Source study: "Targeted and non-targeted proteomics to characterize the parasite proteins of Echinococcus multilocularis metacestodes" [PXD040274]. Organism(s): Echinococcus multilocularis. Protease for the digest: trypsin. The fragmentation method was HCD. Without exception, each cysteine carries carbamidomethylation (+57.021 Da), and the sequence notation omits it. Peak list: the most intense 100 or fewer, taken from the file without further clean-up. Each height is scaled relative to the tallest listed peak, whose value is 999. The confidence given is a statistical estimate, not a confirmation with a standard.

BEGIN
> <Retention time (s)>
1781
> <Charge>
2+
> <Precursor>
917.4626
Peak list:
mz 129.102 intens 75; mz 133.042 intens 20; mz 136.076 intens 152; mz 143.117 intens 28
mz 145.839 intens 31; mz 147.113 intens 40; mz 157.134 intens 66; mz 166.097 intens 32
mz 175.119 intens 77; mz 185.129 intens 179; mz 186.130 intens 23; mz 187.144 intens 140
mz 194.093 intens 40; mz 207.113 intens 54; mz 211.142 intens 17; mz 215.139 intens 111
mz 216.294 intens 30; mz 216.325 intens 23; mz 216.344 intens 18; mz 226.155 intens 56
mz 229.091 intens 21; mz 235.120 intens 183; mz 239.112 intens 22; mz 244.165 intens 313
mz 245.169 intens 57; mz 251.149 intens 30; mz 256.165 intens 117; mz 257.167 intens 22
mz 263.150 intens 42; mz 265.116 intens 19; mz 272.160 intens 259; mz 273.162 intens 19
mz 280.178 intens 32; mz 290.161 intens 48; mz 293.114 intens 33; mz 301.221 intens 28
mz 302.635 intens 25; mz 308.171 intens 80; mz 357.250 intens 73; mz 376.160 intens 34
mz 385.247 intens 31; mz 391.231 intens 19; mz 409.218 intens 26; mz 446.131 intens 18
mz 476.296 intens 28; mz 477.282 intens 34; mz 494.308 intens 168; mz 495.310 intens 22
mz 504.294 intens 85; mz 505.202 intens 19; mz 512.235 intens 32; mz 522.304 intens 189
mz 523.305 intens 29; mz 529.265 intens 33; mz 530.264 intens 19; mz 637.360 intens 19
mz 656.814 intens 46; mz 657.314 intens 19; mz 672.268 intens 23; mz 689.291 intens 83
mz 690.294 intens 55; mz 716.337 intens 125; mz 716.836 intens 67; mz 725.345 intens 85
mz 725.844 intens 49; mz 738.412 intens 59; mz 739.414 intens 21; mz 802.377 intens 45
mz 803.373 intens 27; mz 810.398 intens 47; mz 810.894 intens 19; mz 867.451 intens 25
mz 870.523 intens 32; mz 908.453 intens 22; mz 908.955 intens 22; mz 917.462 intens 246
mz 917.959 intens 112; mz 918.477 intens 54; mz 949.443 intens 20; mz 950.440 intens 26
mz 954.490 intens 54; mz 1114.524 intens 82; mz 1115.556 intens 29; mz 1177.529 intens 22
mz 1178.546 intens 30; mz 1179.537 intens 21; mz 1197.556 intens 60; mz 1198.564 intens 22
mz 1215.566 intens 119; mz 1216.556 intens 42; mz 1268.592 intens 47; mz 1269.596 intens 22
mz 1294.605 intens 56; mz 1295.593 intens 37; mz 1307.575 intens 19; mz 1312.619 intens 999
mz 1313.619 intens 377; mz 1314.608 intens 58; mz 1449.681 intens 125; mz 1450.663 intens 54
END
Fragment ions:
  175.12 y1
  637.36 y5
  738.41 y6
  867.45 y7
  954.49 y8
  1114.52 y9
  1215.57 y10
  1312.62 y11
  656.81 y11²⁺
  1449.68 y12
  725.35 y12²⁺
  810.40 y14²⁺
  215.14 b2
  272.16 b3
  385.25 b4
  522.30 b5
  1197.56 b11
  1294.61 y11-H2O
  716.34 y12-H2O²⁺
  504.29 b5-H2O
  187.14 a2
  244.17 a3
  357.25 a4
  494.31 a5
  908.45 precursor-H2O²⁺
  917.46 precursor²⁺
  235.12 int(HP)
  251.15 int(IH)
  308.17 int(GIH)
  133.04 Imm-C(cam)
  245.17 a3+i
  273.16 b3+i
  495.31 a5+i
  523.31 b5+i
  657.31 y11²⁺+i
  716.84 y12-H2O²⁺+i
  725.84 y12²⁺+i
  739.41 y6+i
  810.89 y14²⁺+i
  908.96 precursor-H2O²⁺+i
  917.96 precursor²⁺+i
  1198.56 b11+i
  1313.62 y11+i
Peptide call: TIGIHPTCSETFTTLR
P(correct): 99%
Chemical formula: C79H128N22O26S | Theoretical neutral mass: 1832.9091 Da | Error: +0.9 ppm | Intensity explained: 68% | Bonds covered: 11 of 15 | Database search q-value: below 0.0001 | Precursor neutral mass: 1832.911 Da